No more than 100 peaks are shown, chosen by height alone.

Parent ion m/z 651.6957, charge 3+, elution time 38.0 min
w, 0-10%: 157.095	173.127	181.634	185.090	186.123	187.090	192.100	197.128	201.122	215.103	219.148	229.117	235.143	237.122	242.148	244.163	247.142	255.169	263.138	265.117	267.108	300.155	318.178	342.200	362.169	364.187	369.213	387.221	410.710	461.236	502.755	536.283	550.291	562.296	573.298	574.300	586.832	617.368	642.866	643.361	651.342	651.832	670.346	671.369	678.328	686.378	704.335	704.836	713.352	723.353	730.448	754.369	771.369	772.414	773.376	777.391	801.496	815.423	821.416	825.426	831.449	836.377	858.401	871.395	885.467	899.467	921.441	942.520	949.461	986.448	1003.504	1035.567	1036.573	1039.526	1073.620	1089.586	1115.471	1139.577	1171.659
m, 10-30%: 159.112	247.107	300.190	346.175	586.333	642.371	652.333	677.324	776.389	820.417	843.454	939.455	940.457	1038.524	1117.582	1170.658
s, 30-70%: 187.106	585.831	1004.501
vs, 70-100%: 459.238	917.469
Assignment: AAVEEGILPGGGTALVK(+57.02)ASR [35%]
Peak annotations: 242.148 is b3; 300.190 is y5-H2O 2+; 585.831 is y12 2+; 586.333 is y12 2+ M+1; 586.832 is y12 2+ M+2; 617.368 is y5; 642.371 is y13 2+; 670.346 is b7; 730.448 is y6; 801.496 is y7; 942.520 is y9-NH3; 1073.620 is y11; 1170.658 is y12; 1171.659 is y12 M+1

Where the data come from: The sample originates from Saccharomyces cerevisiae. Recorded for this sample: strain: BY4741; material: isolated vacuoles; genotype: vps35 deletion; time: stationary phase. Digestion was done with trypsin. Peptides were fragmented with HCD and the spectra were recorded on Orbitrap Eclipse.